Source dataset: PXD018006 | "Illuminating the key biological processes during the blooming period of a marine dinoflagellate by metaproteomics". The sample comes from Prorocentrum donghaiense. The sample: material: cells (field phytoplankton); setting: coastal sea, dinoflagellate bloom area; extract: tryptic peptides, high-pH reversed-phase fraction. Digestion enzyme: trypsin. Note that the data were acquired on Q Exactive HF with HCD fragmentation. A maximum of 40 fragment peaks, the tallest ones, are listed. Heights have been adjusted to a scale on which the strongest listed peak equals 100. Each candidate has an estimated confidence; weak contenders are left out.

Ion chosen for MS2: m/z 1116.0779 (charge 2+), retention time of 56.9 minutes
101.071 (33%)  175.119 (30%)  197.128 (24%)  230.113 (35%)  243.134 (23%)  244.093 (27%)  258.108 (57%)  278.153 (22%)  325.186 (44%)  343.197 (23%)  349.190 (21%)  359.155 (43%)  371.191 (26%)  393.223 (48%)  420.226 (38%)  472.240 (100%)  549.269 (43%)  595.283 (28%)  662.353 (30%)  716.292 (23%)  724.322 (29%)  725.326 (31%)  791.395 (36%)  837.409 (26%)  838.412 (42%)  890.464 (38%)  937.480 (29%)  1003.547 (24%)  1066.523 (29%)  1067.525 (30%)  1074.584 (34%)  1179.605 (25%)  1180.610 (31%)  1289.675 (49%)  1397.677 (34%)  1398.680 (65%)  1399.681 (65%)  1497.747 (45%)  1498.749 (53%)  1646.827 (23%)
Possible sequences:
* LTQEIEDLSQAIVEIEAAMK [99%]
Formula: C96H163N23O35S
Monoisotopic mass: 2230.1403 Da
Matched intensity: 45%
Bond coverage: 13 of 19
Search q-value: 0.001
Protein: Methyltransferase domain-containing protein (PCOR1329_LOCUS35167, A0ABN9T3K1)
Peak identities:
101.071 (33%) [immonium Q]  175.119 (30%) [none]  197.128 (24%) [b2-H2O]  230.113 (35%) [none]  243.134 (23%) [none]  244.093 (27%) [none]  258.108 (57%) [none]  278.153 (22%) [y2]  325.186 (44%) [b3-H2O]  343.197 (23%) [b3]  349.190 (21%) [y3]  359.155 (43%) [internal-TQE]  371.191 (26%) [internal-QEI]  393.223 (48%) [none]  420.226 (38%) [y4]  472.240 (100%) [b4]  549.269 (43%) [y5]  595.283 (28%) [none]  662.353 (30%) [y6]  716.292 (23%) [none]  724.322 (29%) [none]  725.326 (31%) [none]  791.395 (36%) [y7]  837.409 (26%) [none]  838.412 (42%) [none]  890.464 (38%) [y8]  937.480 (29%) [none]  1003.547 (24%) [y9]  1066.523 (29%) [none]  1067.525 (30%) [none]  1074.584 (34%) [y10]  1179.605 (25%) [none]  1180.610 (31%) [none]  1289.675 (49%) [y12]  1397.677 (34%) [none]  1398.680 (65%) [none]  1399.681 (65%) [none]  1497.747 (45%) [none]  1498.749 (53%) [none]  1646.827 (23%) [y15]